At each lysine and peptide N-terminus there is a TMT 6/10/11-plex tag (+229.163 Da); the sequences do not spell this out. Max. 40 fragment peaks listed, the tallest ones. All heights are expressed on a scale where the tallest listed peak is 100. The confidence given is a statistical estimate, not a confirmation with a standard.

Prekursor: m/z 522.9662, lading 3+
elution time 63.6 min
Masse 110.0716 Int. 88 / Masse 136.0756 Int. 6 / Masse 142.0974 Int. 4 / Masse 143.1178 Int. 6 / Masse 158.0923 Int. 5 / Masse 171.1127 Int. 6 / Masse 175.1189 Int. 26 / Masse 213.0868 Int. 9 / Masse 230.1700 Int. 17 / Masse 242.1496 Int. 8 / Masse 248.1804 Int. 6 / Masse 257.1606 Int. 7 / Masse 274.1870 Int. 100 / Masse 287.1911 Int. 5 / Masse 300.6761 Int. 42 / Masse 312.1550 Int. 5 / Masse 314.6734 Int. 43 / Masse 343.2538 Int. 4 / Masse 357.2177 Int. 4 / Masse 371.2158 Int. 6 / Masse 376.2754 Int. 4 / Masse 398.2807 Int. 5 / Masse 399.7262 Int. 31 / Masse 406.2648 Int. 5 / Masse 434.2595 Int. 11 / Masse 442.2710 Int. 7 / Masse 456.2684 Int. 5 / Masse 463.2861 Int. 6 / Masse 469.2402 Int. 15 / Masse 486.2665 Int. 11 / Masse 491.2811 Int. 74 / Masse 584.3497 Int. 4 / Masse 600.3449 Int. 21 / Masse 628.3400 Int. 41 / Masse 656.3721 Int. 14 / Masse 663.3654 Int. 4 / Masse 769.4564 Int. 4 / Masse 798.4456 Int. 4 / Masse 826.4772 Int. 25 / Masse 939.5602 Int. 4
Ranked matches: {"GFGHIGIAVPDVR": "confident"}
Modified residues: only the fixed ones
Elemental formula: C69[13C]4H116N19[15N]O18
Mass error: -7.2 ppm
Share of listed intensity explained: 87%
Stretches of unproven order: A8-V9, P10-D11
Labelled peaks: {"175.1189": "y1", "274.1870": "y2", "486.2665": "y4", "656.3721": "y6", "769.4564": "y7", "826.4772": "y8", "939.5602": "y9", "287.1911": "b1", "434.2595": "b2", "491.2811": "b3", "628.3400": "b4", "314.6734": "b4^2", "371.2158": "b5^2", "798.4456": "b6", "399.7262": "b6^2", "456.2684": "b7^2", "158.0923": "y1-NH3", "257.1606": "y2-NH3", "469.2402": "y4-NH3", "406.2648": "a2", "463.2861": "a3", "600.3449": "a4", "143.1178": "internal IG-CO", "171.1127": "internal IG", "213.0868": "internal PD", "242.1496": "internal GIA", "312.1550": "internal VPD", "110.0716": "imm. H", "230.1700": "whole tag"}

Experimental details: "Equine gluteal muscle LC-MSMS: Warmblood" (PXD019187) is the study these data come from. Organism(s): Equus caballus. Recorded for this sample: strain: Warmblood; material: gluteus medius muscle; mixed groups: myofibrillar myopathy and control horses in one TMT10 set; extract: RIPA buffer protein extract, tryptic peptides. The sample was digested using trypsin. Instrument for these spectra: Q Exactive HF.